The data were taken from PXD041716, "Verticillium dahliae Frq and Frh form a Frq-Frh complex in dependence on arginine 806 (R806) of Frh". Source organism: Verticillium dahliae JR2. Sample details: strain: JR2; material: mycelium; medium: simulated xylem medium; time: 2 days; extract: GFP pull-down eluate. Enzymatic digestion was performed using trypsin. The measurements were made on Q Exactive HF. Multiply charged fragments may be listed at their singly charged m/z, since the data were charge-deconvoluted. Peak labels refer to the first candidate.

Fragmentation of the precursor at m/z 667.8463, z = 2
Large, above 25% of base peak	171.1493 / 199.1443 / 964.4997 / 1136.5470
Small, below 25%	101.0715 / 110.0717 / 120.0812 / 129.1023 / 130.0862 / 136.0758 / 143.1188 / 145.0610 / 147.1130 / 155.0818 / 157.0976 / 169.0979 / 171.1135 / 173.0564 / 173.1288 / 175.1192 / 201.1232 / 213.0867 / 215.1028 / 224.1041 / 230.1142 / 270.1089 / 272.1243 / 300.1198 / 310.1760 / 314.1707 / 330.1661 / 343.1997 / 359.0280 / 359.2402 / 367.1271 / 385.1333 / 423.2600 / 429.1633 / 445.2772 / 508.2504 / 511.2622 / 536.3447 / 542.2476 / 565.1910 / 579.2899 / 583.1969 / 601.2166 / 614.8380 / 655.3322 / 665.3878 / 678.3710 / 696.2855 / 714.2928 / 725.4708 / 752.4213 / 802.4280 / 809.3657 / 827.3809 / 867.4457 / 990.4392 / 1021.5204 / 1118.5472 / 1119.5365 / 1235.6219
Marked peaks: 147.1130 [y1], 310.1760 [y2], 423.2600 [y3], 536.3447 [y4], 665.3878 [y5], 752.4213 [y6], 867.4457 [y7], 964.4997 [y8], 1021.5204 [y9], 511.2622 [y9(2+)], 1136.5470 [y10], 1235.6219 [y11], 199.1443 [b2], 314.1707 [b3], 129.1023 [y1-18], 130.0862 [y1-17], 1118.5472 [y10-18], 171.1493 [a2], 145.0610 [N(deam)G-28 internal], 155.0818 [GP internal], 173.0564 [N(deam)G internal], 213.0867 [PD internal], 215.1028 [VN(deam) internal], 270.1089 [N(deam)GP internal], 272.1243 [VN(deam)G internal], 300.1198 [PDS internal], 330.1661 [SEL internal], 385.1333 [N(deam)GPD internal], 429.1633 [PDSE internal], 542.2476 [PDSEL internal], 655.3322 [PDSELL internal], 136.0758 [imm Y]
Peptide call: VVN(deam)GPDSELLYK 99%
Molecular formula: C60H95N13O21
Precursor mass error: +1.1 ppm
Explained intensity: 76%
Order taken from the database: none